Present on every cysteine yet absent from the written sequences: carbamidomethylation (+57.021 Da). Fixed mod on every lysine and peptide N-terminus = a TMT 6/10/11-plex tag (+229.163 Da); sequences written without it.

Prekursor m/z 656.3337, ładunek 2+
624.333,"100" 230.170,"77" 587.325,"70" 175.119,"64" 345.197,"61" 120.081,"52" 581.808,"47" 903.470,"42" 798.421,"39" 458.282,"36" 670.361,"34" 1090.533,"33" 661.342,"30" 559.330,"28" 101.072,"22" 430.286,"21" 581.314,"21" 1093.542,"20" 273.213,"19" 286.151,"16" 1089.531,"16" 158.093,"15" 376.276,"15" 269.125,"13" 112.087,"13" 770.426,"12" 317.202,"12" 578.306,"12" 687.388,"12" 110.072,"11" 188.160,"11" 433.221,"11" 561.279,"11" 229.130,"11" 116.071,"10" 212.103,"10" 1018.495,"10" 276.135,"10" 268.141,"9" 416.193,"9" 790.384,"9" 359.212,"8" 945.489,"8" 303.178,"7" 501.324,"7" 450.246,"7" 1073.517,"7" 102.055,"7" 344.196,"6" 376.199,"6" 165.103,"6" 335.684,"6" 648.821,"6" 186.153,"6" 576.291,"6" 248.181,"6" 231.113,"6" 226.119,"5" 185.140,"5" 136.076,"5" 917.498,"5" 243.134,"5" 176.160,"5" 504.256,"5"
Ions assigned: 101.07: Q immonium, 102.06: E immonium, 112.09: R-NH3 immonium, 120.08: F immonium, 158.09: y1-NH3, 175.12: y1, 230.17: cleaved tag, 286.15: y2-NH3, 303.18: y2, 317.20: a1, 345.20: b1, 430.29: a2, 433.22: y3-NH3, 450.25: y3, 458.28: b2, 559.33: a3, 561.28: y4-NH3, 578.31: y4, 587.33: b3, 624.33: p-CH4SO++, 661.34: y5-CH4SO, 670.36: b4-CH4SO, 790.38: y6-CH4SO, 798.42: b5-CH4SO, 903.47: y7-CH4SO, 945.49: b6-CH4SO
Peptide candidates: {"DLEM(+15.99)QFQR": 0.99}
Mods: oxidation on M4 | Molecular formula: C53[13C]4H91N14[15N]O18S | Theoretical neutral mass: 1310.6492 Da | Precursor error: +2.8 ppm | Bonds covered: 7 of 7 | Source protein: Carnitine O-palmitoyltransferase 1, muscle isoform (Cpt1b, Q924X2) | Protein's organism: Mus musculus

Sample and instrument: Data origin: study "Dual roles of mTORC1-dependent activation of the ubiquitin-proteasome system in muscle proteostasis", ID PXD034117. The sample was sourced from Mus musculus. Proteomics of mouse muscle with chronic mTORC1 stimulation through muscle-specific Tsc1 deletion, with or without PKB/Akt stimulation, compared with controls. The study tests how mTORC1 drives ubiquitin-proteasome system stimulation and muscle atrophy. Experimental condition: material: skeletal muscle. Protease for the digest: trypsin. The mass spectrometer was Q Exactive HF.